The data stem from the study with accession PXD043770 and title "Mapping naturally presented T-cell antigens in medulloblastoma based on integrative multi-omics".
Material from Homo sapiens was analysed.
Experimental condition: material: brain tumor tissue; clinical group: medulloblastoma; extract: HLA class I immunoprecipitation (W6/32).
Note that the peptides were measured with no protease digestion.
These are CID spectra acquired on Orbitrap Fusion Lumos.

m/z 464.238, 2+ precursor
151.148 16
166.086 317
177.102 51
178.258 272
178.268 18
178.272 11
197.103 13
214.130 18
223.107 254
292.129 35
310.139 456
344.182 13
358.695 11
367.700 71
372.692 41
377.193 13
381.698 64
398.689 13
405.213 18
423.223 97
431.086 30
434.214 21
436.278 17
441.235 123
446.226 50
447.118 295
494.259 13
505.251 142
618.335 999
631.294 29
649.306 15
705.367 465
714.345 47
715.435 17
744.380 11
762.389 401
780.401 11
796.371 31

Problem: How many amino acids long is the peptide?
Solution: Its length is 9 residues.

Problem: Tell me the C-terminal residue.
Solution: The residue is phenylalanine (F).

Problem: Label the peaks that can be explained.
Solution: 166.086 (y1), 197.103 (b2-NH3), 214.130 (b2), 223.107 (y2), 292.129 (y3-H2O), 310.139 (y3), 344.182 (b7-H2O^2+), 372.692 (b8-H2O^2+), 377.193 (b3), 381.698 (b8^2+), 405.213 (y4-H2O), 423.223 (y4), 434.214 (b4), 494.259 (y5), 505.251 (b5), 618.335 (b6), 705.367 (b7), 714.345 (y7), 744.380 (b8-H2O), 762.389 (b8)

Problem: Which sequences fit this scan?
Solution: GRYGAISGF
P(correct): 99%

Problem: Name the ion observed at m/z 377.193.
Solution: m/z 377.193: b3, the first 3 residues (GRY), charge 1+.

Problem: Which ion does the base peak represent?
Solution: m/z 618.335 = b6; the first 6 residues (GRYGAI), charge 1+.

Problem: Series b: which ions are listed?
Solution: b2, b3, b4, b5, b6, b7 and b8.

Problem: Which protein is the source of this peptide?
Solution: NEDD4 family-interacting protein 1 (NDFIP1, Q9BT67), residues 145 to 153.